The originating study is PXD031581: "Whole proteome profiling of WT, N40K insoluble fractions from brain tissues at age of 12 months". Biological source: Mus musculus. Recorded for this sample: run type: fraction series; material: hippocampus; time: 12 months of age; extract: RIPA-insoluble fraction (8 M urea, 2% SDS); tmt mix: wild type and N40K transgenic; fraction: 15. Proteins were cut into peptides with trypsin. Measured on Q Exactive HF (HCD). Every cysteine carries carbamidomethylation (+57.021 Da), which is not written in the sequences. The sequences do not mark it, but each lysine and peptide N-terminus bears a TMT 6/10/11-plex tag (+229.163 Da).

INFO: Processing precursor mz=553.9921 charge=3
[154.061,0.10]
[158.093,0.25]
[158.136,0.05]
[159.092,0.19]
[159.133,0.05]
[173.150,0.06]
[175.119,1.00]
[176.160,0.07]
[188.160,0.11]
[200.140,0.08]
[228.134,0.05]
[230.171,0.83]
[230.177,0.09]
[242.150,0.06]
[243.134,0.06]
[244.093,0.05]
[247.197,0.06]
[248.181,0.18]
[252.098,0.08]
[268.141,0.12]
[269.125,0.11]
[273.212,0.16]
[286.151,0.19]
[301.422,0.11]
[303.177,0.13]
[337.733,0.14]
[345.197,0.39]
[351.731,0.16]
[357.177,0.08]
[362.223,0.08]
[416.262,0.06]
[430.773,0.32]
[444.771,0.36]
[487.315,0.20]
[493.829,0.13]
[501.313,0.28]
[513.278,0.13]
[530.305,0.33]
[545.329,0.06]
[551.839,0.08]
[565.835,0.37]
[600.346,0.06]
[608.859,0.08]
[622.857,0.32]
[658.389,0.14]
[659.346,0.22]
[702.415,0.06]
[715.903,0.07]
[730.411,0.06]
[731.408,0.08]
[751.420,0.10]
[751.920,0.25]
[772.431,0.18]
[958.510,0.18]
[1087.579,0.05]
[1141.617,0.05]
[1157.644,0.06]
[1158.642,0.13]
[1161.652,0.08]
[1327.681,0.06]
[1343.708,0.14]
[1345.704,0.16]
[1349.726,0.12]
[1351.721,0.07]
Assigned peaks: 175.119: y1, 230.171: intact tag, 345.197: b1, 565.835: b5²⁺, 444.771: b3²⁺, 530.305: y4, 622.857: b6²⁺, 501.313: b4²⁺, 158.093: y1-NH3, 659.346: y5, 286.151: y2-NH3, 159.092: imm. W, 772.431: y6, 958.510: y7, 351.731: b2²⁺, 658.389: y8²⁺, 513.278: y4-NH3, 303.177: y2, 200.140: internal-NL-CO, 357.177: internal-IEN, 242.150: internal-LQ, 243.134: internal-IE, 416.262: y3, 228.134: internal-NL, 244.093: internal-EN
ID: DKWIENLQR [0.99]
Chemical formula: C69[13C]8H124N18[15N]2O20; Monoisotopic mass: 1658.9510 Da; Matched intensity: 60%; From protein: Ras/Rap GTPase-activating protein SynGAP (Syngap1, F6SEU4); Measured neutral mass: 1658.954 Da